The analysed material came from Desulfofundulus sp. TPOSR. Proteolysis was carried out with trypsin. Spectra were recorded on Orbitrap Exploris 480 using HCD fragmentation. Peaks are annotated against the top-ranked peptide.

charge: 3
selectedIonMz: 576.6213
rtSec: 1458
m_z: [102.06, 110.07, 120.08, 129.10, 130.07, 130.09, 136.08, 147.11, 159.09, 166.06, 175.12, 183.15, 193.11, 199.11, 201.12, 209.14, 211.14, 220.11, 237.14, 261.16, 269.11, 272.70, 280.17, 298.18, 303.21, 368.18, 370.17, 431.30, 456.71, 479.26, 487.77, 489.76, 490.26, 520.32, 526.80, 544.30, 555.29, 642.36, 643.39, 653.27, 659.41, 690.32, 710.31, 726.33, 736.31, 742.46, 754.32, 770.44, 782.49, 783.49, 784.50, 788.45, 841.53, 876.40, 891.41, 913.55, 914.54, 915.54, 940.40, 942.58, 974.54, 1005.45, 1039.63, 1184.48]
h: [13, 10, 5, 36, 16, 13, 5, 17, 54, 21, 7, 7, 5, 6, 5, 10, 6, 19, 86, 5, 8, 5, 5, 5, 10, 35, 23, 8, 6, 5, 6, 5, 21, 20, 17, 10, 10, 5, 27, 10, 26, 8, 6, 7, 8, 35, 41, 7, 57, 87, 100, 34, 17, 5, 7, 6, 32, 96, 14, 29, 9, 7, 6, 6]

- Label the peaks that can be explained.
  {"y1": 147.11, "y3": 303.21, "y4": 431.30, "y5 2+": 272.70, "y6": 659.41, "y7": 788.45, "y8": 974.54, "y8 2+": 487.77, "b5": 653.27, "b6": 754.32, "b7": 940.40, "b9": 1184.48, "y1-H2O": 129.10, "y1-NH3": 130.09, "y7-H2O": 770.44, "y8-NH3 2+": 479.26, "b6-CH4SO": 690.32, "b6-H2O": 736.31, "b8-CH4SO": 1005.45, "a6": 726.33, "p-CH4SO 3+": 555.29, "immonium E": 102.06, "immonium F": 120.08, "immonium W": 159.09}

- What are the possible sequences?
  M(ox)DRFSTWEDLKGVK, 0.99
Probable second peptide in the scan: LPTVVVIQQR, 2+, precursor 576.86. Ions: y1 175.12, b2 211.14, y5 643.39, y6 742.46, y7 841.53, y8 942.58, y9 1039.63